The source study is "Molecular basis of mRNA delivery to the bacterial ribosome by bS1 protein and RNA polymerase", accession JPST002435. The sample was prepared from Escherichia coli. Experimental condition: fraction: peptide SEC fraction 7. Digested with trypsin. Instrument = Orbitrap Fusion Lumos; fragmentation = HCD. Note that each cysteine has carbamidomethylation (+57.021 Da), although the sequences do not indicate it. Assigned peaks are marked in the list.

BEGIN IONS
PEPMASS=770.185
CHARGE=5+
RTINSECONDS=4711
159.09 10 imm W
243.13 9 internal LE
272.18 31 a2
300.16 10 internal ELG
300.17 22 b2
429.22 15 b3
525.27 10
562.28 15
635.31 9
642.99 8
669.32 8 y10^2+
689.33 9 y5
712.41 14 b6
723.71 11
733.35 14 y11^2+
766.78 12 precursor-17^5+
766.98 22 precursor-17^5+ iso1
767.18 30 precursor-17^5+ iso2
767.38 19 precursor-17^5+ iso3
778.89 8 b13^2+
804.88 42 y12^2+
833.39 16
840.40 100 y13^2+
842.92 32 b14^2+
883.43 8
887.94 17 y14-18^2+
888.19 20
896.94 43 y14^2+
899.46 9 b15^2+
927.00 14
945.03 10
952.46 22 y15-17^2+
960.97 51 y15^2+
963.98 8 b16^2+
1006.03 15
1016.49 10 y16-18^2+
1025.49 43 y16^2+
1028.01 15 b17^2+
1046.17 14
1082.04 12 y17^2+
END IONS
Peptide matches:
- WLELGLTDEEKQNQLEQLAE[Methyl]QYDELKHEFEK, probability 0.35